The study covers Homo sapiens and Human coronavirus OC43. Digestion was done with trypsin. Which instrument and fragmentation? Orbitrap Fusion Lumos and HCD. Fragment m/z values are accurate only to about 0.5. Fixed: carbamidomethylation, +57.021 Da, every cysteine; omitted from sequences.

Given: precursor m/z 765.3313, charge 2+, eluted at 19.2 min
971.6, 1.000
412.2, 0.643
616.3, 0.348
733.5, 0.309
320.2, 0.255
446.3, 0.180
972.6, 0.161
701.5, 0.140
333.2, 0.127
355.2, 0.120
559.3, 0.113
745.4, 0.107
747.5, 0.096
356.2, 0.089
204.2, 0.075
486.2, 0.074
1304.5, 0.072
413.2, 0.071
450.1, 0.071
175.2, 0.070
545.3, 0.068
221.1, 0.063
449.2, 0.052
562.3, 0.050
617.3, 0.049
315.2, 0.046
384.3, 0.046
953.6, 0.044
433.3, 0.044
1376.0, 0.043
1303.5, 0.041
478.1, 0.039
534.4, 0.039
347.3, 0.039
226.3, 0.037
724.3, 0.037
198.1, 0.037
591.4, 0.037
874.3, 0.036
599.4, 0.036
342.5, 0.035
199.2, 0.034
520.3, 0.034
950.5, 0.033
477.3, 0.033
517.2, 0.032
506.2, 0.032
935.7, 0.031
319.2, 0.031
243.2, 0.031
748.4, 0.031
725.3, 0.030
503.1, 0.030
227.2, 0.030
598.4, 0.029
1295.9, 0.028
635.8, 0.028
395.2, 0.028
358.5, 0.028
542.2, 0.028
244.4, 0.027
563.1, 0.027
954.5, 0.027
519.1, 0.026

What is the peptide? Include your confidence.
- [-17.0265]-QENGM[+15.9949]PEEPATTAR [99%]

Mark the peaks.
y1 175.2 | y3 347.3 | b3 355.2 | a4 384.3 | b4-NH3 395.2 | b4 412.2 | b4 iso1 413.2 | b5-NH3 542.2 | b5 559.3 | y6-H2O 598.4 | y6-NH3 599.4 | y6 616.3 | y6 iso1 617.3 | y7 745.4 | y9-H2O 953.6 | y9 971.6 | y9 iso1 972.6

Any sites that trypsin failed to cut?
No, none.

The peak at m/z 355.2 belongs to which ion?
m/z 355.2 is b3: the first 3 residues (QEN), charge 1+.